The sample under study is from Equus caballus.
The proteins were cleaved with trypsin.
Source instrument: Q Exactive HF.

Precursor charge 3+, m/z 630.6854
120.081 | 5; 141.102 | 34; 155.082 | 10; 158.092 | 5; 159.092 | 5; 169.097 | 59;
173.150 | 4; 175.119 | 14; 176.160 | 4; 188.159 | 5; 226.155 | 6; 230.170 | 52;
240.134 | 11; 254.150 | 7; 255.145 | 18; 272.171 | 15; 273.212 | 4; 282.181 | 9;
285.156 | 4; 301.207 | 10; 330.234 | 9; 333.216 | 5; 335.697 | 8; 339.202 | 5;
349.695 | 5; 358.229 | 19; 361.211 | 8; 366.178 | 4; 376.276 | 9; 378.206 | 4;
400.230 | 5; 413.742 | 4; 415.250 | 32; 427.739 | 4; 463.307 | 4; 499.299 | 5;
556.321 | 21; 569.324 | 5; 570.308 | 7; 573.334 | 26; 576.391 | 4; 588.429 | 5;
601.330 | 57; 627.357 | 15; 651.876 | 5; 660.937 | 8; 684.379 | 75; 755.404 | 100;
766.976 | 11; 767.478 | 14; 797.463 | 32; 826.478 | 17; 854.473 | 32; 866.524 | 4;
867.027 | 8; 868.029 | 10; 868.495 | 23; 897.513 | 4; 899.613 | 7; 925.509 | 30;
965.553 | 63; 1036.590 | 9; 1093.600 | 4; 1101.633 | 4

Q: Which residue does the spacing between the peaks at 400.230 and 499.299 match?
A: Subtraction gives 99.069, which matches the residue mass of valine (V) (99.068).

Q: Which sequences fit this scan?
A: [TMT6plex]-ANWPGVAPALGAGVQPR [confident, 99%]

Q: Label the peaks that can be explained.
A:
141.10: internal-AP-CO
155.08: internal-PG
158.09: y1-NH3
159.09: W immonium
169.10: internal-AP
175.12: y1
230.17: whole tag
240.13: internal-APA
254.15: internal-PGV
255.15: y2-NH3
272.17: y2
273.21: a1
282.18: internal-PAL
285.16: internal-GVQ
301.21: b1
339.20: internal-VAPA
400.23: y3
415.25: b2
499.30: y4
556.32: y5
573.33: a3
601.33: b3
627.36: y6
684.38: y7
755.40: b5
797.46: y8
826.48: a6
854.47: b6
868.50: y9
897.51: a7
925.51: b7
965.55: y10
1036.59: y11
1093.60: b9

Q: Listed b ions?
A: b1, b2, b3, b5, b6, b7 and b9.

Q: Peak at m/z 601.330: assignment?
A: m/z 601.330 is b3: the first 3 residues (ANW), charge 1+.

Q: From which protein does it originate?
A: Proline rich basic protein 1 (PROB1, F6PI64), residues 54 to 70.

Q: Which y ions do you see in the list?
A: y1, y2, y3, y4, y5, y6, y7, y8, y9, y10 and y11.